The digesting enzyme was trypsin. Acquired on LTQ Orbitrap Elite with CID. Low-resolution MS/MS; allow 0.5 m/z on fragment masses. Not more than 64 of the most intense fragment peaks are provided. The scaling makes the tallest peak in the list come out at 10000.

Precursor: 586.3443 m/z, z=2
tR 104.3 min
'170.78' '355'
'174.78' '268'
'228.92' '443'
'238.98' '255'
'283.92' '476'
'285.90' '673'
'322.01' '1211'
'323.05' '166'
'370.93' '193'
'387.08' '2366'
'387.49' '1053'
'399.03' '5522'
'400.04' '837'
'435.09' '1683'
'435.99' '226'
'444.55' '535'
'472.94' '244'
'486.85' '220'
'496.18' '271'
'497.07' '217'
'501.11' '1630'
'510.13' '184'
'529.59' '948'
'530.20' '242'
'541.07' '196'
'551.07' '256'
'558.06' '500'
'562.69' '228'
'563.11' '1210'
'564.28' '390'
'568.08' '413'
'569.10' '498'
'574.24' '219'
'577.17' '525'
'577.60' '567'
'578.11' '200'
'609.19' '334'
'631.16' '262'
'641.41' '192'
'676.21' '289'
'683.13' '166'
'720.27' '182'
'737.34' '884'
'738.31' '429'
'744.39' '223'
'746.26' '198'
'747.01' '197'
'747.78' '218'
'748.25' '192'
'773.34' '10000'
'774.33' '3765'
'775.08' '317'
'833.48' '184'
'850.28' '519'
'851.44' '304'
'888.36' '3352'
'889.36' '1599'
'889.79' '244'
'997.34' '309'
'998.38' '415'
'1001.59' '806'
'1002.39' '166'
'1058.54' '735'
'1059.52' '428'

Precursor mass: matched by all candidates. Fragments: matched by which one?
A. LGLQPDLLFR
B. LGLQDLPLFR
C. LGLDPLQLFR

(C)
How many b and y ions match? 14 for A, 15 for B and 21 for C.

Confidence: 0.99
Identified fragments:
ion	m/z
y_1	174.78
y_2	322.01
y_3	435.09
y_4	563.11
y_5	676.21
y_6	773.34
y_6²⁺	387.08
y_7	888.36
y_7²⁺	444.55
y_8	1001.59
y_8²⁺	501.11
y_9	1058.54
y_9²⁺	529.59
b_2	170.78
b_3	283.92
b_4	399.03
b_5	496.18
b_6	609.19
b_7	737.34
b_8	850.28
b_9	997.34
precursor-H2O²⁺	577.17
b_4 M+1	400.04
y_3 M+1	435.99
y_4 M+1	564.28
b_7 M+1	738.31
y_6 M+1	774.33
b_8 M+1	851.44
y_7 M+1	889.36
y_9 M+1	1059.52